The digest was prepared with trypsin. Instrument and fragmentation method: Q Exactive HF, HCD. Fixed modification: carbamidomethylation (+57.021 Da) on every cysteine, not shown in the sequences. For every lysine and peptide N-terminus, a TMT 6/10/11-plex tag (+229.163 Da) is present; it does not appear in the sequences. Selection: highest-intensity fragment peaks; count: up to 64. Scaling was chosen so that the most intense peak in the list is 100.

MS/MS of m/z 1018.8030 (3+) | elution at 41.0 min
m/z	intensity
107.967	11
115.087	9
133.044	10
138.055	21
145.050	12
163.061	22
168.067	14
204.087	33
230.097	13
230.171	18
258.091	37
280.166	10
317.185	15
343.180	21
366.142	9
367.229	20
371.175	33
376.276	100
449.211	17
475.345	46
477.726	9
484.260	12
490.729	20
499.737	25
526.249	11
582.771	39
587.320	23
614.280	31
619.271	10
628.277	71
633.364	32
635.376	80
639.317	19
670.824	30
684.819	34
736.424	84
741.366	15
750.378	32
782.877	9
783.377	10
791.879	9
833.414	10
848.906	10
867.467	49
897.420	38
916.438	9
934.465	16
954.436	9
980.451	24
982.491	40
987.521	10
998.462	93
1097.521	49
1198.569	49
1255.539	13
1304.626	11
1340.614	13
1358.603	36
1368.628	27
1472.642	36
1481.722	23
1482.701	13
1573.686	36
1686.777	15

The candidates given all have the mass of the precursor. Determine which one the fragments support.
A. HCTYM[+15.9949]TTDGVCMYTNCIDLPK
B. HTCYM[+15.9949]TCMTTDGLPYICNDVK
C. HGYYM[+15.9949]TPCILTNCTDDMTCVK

C, that is, HGYYM[+15.9949]TPCILTNCTDDMTCVK.

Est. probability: 0.99
Peak labels: y1 (376.28); y2 (475.35); y3 (635.38); y4 (736.42); y5 (867.47); y6 (982.49); y7 (1097.52); y8 (1198.57); y9 (1358.60); y10 (1472.64); y11 (1573.69); y12 (1686.78); y14++ (980.45); b1 (367.23); b3 (587.32); b4 (750.38); b5 (897.42); b5++ (449.21); b6 (998.46); b6++ (499.74); b8 (1255.54); b8++ (628.28); b9 (1368.63); b9++ (684.82); b10 (1481.72); b10++ (741.37); b11++ (791.88); b12++ (848.91); b5-CH4SO (833.41); b6-CH4SO (934.47); b6-H2O++ (490.73); b8-H2O++ (619.27); b9-CH4SO (1304.63); b11-H2O++ (782.88); int. PC-CO (230.10); int. PC (258.09); int. PCI (371.18); int. PCIL (484.26); immonium C(cam) (133.04); tag ion (230.17); b11-H2O++ isotope (783.38)